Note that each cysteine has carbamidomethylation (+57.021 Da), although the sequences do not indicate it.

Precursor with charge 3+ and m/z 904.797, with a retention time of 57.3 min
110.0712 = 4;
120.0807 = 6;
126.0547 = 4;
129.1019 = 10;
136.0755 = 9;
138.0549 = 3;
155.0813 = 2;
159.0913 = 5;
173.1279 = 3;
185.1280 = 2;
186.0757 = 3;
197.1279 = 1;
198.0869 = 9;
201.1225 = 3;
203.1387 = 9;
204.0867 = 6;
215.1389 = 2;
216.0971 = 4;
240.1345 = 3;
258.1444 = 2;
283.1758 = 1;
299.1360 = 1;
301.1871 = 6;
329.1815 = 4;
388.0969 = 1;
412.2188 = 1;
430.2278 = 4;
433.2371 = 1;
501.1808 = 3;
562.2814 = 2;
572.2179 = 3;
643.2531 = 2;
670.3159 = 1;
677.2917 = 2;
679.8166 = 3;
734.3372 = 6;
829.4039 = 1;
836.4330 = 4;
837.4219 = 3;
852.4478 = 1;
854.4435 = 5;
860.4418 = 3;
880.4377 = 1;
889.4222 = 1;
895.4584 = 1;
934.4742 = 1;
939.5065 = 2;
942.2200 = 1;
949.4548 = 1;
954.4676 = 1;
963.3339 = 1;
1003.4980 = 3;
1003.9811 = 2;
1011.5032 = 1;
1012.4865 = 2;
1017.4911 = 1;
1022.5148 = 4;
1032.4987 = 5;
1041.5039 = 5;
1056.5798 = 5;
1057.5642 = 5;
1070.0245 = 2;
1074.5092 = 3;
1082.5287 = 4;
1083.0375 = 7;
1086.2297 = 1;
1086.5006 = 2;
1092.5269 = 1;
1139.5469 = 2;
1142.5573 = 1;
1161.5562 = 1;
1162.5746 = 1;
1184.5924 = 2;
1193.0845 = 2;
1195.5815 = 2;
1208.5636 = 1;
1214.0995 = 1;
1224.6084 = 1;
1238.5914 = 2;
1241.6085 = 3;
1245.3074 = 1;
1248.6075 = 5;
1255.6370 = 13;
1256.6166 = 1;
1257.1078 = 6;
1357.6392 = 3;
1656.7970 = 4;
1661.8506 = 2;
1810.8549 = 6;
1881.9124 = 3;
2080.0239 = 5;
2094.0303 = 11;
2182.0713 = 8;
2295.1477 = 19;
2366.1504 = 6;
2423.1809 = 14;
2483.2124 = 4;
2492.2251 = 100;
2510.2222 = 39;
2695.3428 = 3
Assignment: GSAITGPVAKECADLWPRIASNAGSIA
Estimated confidence: highly likely, 90%
Modifications: only the fixed ones; Elemental formula: C117H190N34O38S; Theoretical neutral mass: 2711.3701 Da; Bonds covered: 8 of 26; Observed mass: 2711.369 Da; Residues the ladder does not order: G1-A3, G6-D14, L15-W16, P17-N22, A23-G24, I26-A27
Fragment matches: 155.0813 -> int GP, 159.0913 -> Imm-W, 173.1279 -> int SI-CO, 185.1280 -> y2-H2O, 197.1279 -> int PV, 198.0869 -> b3-H2O, 201.1225 -> int SI, 203.1387 -> y2, 215.1389 -> int IT, 216.0971 -> b3, 240.1345 -> int KE-H2O, 258.1444 -> int KE, 301.1871 -> a4, 329.1815 -> b4, 412.2188 -> b5-H2O, 430.2278 -> b5, 433.2371 -> b10-NH3 2+, 670.3159 -> b14-H2O 2+, 1003.4980 -> b19-NH3 2+, 1056.5798 -> y11, 1224.6084 -> b13-H2O, 1255.6370 -> b25 2+, 1357.6392 -> b14, 1656.7970 -> b16, 2295.1477 -> b22, 2423.1809 -> b24, 2492.2251 -> b25-H2O, 2510.2222 -> b25

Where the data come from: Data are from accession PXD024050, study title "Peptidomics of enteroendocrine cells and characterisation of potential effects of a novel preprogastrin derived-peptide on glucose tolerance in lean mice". Organism(s): Mus musculus. The sample was digested using trypsin. What were the spectra measured on? Q Exactive.